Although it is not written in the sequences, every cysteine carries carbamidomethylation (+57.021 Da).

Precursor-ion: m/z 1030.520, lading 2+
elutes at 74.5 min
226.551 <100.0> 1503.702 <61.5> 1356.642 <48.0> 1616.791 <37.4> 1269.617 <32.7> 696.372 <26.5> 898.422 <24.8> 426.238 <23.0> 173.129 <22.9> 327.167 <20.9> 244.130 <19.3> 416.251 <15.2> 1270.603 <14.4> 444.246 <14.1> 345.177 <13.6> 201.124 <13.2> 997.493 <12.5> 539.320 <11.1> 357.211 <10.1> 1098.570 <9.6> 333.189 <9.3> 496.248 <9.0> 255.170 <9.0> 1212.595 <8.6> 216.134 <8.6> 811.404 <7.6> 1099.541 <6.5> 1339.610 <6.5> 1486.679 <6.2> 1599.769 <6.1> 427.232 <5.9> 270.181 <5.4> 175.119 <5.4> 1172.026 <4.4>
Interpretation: TVSGVIFSGNTVSDSLYGTR
Certainty: near certain
Next best: none
Modifications: none | Chemical formula: C89H142N24O32 | Theoretical neutral mass: 2059.0222 Da | Backbone bonds with an ion: 14 of 19 | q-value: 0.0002 | Protein: endo-polygalacturonase (FOMPIDRAFT_159821, S8EEH7) | Protein positions: 235-254 | Precursor neutral mass: 2059.025 Da | Order not fixed by the main ion series: T1-V2, S3-G4, N10-T11, S15-L16, G18-T19
Peak identities: y1 at 175.119 | y3 at 333.189 | y4 at 496.248 | y6 at 696.372 | y7 at 811.404 | y8 at 898.422 | y9 at 997.493 | y11 at 1212.595 | y12 at 1269.617 | y13 at 1356.642 | y14 at 1503.702 | y15 at 1616.791 | b2 at 201.124 | b4 at 345.177 | b5 at 444.246 | y13-NH3 at 1339.610 | y14-NH3 at 1486.679 | y15-NH3 at 1599.769 | b4-H2O at 327.167 | b5-H2O at 426.238 | b6-H2O at 539.320 | a2 at 173.129 | a5 at 416.251 | int VSG at 244.130 | int GVI at 270.181 | int SGVI at 357.211

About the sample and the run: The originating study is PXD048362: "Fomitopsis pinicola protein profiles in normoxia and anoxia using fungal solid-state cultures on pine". The sample is from Fomitopsis pinicola. Digested with trypsin. Acquisition instrument: Orbitrap Exploris 480.